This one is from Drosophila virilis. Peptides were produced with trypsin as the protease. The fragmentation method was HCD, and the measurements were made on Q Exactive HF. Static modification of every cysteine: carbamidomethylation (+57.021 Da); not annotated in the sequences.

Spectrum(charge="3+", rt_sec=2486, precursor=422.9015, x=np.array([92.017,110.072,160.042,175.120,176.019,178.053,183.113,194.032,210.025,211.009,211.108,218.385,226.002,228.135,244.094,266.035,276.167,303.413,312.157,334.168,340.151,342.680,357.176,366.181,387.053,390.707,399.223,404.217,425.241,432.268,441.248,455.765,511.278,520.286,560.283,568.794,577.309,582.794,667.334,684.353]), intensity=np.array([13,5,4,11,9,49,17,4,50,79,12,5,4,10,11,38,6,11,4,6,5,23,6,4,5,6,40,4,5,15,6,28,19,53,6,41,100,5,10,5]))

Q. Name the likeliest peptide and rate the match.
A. LNEIIHDRTR (0.99)

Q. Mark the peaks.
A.
y9 2+ 577.309
y8 2+ 520.286
y9-NH3 2+ 568.794
y6 2+ 399.223
y7 2+ 455.765
y5 2+ 342.680
y8-H2O 2+ 511.278
y3 432.268
b2-NH3 211.108
y1 175.120
NE internal 244.094
y5-NH3 667.334
b2 228.135
y5-NH3 2+ 334.168
b3 357.176
y6-NH3 2+ 390.707
y2 276.167
y5 684.353
b3-NH3 340.151
immonium H 110.072

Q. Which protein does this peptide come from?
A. Exosome complex exonuclease RRP44 (Dvir\GJ23805, B4LXN5), residues 107 to 116.